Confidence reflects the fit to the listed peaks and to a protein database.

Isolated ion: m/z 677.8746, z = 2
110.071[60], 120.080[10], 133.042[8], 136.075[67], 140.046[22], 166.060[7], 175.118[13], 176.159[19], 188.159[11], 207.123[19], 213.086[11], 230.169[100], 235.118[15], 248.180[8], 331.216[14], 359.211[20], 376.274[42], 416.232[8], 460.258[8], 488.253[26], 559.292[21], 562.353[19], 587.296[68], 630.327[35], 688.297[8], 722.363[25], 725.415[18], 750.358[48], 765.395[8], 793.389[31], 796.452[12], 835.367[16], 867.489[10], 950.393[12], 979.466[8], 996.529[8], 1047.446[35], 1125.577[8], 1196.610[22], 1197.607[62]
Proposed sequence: [+229.1629]-EEAAYWK[+229.1629] - near certain
Formula: C58[13C]8H97N11[15N]2O17
Calculated mass: 1353.7334 Da
Mass error: +0.9 ppm
Source protein: NUDE domain-containing protein (NEMVEDRAFT_v1g126362, A7SPT5)
Position in protein: 16-22
Species: Nematostella vectensis
Measured neutral mass: 1353.735 Da
Stretches of unproven order: none
Peak identities:
230.169: tag ion
136.075: imm. Y
376.274: y1
630.327: b4
793.389: b5
488.253: b2
559.292: b3
359.211: b1
562.353: y2
725.415: y3
331.216: a1
796.452: y4
867.489: y5
996.529: y6
979.466: b6
460.258: a2
765.395: a5

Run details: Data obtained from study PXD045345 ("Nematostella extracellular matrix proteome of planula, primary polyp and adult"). Organism: Nematostella vectensis. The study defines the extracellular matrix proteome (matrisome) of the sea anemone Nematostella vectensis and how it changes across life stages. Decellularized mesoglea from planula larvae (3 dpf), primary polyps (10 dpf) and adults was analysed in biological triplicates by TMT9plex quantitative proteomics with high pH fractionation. The sample: material: decellularized mesoglea (extracellular matrix). Proteins were subjected to digestion with trypsin. Acquisition was done on Q Exactive.